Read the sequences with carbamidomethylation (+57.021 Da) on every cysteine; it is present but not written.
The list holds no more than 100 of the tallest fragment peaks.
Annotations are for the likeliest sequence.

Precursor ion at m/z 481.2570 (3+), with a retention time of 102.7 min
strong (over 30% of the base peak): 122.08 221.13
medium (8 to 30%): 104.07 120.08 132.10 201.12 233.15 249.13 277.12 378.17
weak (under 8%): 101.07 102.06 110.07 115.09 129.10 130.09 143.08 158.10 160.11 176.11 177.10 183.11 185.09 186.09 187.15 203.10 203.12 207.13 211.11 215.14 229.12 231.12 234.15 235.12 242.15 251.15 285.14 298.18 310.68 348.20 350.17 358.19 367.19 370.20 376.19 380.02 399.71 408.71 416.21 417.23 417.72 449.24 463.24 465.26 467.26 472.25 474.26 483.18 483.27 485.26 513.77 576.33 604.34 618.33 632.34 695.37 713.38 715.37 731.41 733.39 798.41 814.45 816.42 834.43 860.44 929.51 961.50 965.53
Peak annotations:
  132.10 y1 +L
  233.15 y2 +T
  618.33 y5 +HFT
  731.41 y6 +L
  965.53 y8 +PH
  483.27 y8 2+
  249.13 b2 +TF
  378.17 b3 +E
  961.50 b8
  215.14 y2-H2O
  474.26 y8-H2O 2+
  231.12 b2-H2O
  472.25 b8-H2O 2+
  221.13 a2
  348.20 int PHL
  376.19 int FEV
  485.26 int PHLH
  632.34 int PHLHF
  733.39 int PHLHFT
  102.06 imm. E
  110.07 imm. H
  120.08 imm. F
Proposed peptide: TFEVPHLHFTTL
Certainty: 99%
Chemical formula: C69H100N16O18 | Explained intensity: 41% | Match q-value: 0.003 | Neutral mass: 1440.749 Da

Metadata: Species listed for the study: Ixodes scapularis and Oryctolagus cuniculus. Sample details: extract: urea protein extract, trypsin digest. Digestion enzyme: trypsin. The data come from Q Exactive HF.